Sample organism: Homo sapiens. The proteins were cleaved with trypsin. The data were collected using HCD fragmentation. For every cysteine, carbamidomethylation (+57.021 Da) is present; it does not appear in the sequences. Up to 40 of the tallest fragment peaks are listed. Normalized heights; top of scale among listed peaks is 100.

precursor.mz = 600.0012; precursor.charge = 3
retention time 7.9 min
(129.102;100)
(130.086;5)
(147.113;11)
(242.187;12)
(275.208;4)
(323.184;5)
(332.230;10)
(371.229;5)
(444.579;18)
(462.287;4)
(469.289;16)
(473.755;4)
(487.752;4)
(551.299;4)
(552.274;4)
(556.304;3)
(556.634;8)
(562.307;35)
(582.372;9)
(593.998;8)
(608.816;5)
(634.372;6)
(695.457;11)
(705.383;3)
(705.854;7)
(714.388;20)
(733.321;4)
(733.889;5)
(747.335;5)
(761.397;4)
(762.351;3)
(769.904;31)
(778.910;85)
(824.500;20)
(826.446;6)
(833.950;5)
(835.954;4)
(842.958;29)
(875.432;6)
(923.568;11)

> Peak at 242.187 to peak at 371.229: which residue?
Measured gap 129.042 versus residue mass 129.043: a match to glutamate (E).

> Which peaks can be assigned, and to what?
147.11 [y1]; 275.21 [y2]; 332.23 [y3]; 469.29 [y4]; 582.37 [y5]; 695.46 [y6]; 824.50 [y7]; 923.57 [y8]; 462.29 [y8²⁺]; 634.37 [y11²⁺]; 714.39 [y12²⁺]; 778.91 [y13²⁺]; 842.96 [y14²⁺]; 562.31 [y14³⁺]; 242.19 [b2]; 371.23 [b3]; 747.34 [b6]; 875.43 [b7]; 487.75 [b8²⁺]; 552.27 [b9²⁺]; 608.82 [b10²⁺]; 733.89 [b12²⁺]; 826.45 [b14²⁺]; 129.10 [y1-H2O]; 130.09 [y1-NH3]; 705.38 [y12-H2O²⁺]; 769.90 [y13-H2O²⁺]; 833.95 [y14-H2O²⁺]; 594.00 [precursor-H2O³⁺]; 323.18 [internal HGK]

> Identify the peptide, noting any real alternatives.
IKECSEKVELIHGKK
Posterior probability: 0.99